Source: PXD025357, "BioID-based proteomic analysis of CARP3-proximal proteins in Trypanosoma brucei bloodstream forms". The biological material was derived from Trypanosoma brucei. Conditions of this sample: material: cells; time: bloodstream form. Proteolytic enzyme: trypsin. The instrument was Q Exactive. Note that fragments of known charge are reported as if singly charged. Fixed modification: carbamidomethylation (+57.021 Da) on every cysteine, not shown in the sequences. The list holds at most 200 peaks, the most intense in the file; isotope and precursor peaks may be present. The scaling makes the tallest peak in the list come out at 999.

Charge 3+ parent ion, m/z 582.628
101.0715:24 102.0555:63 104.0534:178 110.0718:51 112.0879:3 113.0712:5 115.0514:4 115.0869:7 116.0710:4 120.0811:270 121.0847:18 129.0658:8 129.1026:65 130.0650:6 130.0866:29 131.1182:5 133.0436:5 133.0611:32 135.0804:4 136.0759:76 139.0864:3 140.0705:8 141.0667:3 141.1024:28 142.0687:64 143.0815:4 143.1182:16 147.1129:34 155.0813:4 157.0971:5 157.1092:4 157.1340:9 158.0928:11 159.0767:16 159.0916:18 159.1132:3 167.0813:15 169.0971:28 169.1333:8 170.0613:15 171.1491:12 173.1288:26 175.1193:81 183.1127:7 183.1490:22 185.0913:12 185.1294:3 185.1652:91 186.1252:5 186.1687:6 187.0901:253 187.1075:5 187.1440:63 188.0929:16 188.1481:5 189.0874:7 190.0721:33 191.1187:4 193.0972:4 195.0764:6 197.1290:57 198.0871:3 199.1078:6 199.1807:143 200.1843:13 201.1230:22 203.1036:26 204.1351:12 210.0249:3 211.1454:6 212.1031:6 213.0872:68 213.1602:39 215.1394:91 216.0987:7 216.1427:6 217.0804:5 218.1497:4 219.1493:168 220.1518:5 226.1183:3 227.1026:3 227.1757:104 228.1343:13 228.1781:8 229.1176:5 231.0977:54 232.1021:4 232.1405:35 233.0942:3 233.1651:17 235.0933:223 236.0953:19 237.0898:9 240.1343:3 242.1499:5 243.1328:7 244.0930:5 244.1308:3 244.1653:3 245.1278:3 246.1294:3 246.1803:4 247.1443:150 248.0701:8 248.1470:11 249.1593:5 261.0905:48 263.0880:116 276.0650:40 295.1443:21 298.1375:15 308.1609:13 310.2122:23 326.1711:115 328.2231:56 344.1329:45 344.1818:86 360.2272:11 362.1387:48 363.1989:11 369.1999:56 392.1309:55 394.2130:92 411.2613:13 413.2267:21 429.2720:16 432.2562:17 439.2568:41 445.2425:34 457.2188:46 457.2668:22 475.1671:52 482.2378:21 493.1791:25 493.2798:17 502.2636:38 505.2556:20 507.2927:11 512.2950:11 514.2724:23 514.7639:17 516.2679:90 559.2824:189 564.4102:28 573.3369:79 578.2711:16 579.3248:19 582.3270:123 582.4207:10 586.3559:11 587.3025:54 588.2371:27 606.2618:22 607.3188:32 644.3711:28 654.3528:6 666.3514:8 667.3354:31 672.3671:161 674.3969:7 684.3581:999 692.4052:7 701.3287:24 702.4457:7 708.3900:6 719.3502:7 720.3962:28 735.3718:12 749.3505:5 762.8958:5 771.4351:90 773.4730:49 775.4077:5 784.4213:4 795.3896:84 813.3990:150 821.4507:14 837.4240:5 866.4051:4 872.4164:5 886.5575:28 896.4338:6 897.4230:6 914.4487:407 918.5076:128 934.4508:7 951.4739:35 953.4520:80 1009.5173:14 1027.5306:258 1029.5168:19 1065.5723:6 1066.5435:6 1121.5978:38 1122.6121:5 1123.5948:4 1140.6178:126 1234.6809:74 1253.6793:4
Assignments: 102.0555 is imm(E), 104.0534 is imm(M), 110.0718 is imm(H), 112.0879 is imm(R-NH3), 120.0811 is imm(F), 121.0847 is imm(F) iso1, 141.1024 is int PA-CO, 157.1092 is y1-H2O, 158.0928 is y1-NH3, 169.0971 is int PA, 175.1193 is y1, 187.1440 is int TI-CO, 188.1481 is int TI-CO iso1, 197.1290 is int TI-H2O, 199.1078 is int EP-CO, 199.1807 is int II-CO, 200.1843 is int II-CO iso1, 203.1036 is int ET-CO, 213.0872 is int ET-H2O, 215.1394 is int TI, 216.1427 is int TI iso1, 227.1026 is int EP, 227.1757 is int II, 228.1781 is int II iso1, 231.0977 is int ET, 232.1021 is int ET iso1, 232.1405 is y2, 233.0942 is int ME-CO, 235.0933 is a2, 236.0953 is a2 iso1, 261.0905 is int ME, 263.0880 is b2, 298.1375 is int EPA, 310.2122 is int TII-H2O, 326.1711 is int ETI-H2O, 328.2231 is int TII, 344.1818 is int ETI, 362.1387 is int MET, 369.1999 is y3, 392.1309 is b3, 457.2668 is int ETII, 475.1671 is b4-H2O, 493.1791 is b4, 514.2724 is y9^2, 516.2679 is y4, 578.2711 is a5, 587.3025 is y5, 606.2618 is b5, 667.3354 is y6-NH3, 684.3581 is y6, 719.3502 is b6, 795.3896 is y7-H2O, 813.3990 is y7, 896.4338 is y8-H2O, 897.4230 is y8-NH3, 914.4487 is y8, 1009.5173 is y9-H2O, 1027.5306 is y9, 1123.5948 is y10-NH3, 1140.6178 is y10
Ranking:
1. MMETIILTEPAFHGR (0.99)
Molecular formula: C77H124N20O22S2; Calculated mass: 1744.8640 Da; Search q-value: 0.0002; Source protein: Serine/threonine-protein phosphatase (Tb05.45E22.710, Q57Z11); Organism: Trypanosoma brucei